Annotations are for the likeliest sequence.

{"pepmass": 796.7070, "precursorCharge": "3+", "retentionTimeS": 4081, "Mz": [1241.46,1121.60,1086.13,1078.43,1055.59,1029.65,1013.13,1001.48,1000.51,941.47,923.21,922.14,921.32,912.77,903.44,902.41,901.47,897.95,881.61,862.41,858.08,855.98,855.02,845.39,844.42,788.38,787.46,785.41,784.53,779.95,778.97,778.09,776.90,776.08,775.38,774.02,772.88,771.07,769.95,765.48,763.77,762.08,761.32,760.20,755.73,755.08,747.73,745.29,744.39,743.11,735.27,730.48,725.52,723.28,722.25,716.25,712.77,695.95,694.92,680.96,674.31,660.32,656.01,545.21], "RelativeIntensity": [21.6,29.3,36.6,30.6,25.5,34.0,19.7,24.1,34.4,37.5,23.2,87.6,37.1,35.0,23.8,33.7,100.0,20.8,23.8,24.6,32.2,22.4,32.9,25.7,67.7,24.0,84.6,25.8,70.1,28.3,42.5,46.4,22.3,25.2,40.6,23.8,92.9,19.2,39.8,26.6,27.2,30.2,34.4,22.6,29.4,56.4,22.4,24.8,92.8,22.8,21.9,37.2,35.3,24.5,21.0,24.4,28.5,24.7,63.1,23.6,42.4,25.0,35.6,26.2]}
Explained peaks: 674.31 -> y6 | 787.46 -> y7 | 844.42 -> y8 | 901.47 -> y9 | 1000.51 -> y10 | 656.01 -> y12++ | 897.95 -> y16++ | 941.47 -> y17++ | 1055.59 -> y19++ | 723.28 -> b6 | 1078.43 -> b9 | 1241.46 -> b10 | 694.92 -> b11++ | 744.39 -> b12++ | 772.88 -> b13++ | 858.08 -> b15++ | 1029.65 -> b18++ | 1086.13 -> b19++ | 1121.60 -> b20++ | 735.27 -> b12-H2O++ | 763.77 -> b13-H2O++ | 788.38 -> y7 isotope | 845.39 -> y8 isotope | 902.41 -> y9 isotope | 1001.48 -> y10 isotope
Proposed peptide: YDDISEHAFYM(ox)VGGIDEVIAK
Estimated confidence: 0.99
Also possible: none found
Calculated monoisotopic mass: 2387.0991 Da
Precursor error: +0.0 ppm
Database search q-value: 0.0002
Measured neutral mass: 2387.099 Da

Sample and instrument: Proteolysis: trypsin. Fragmented by CID. Fragment tolerance: 0.5 m/z.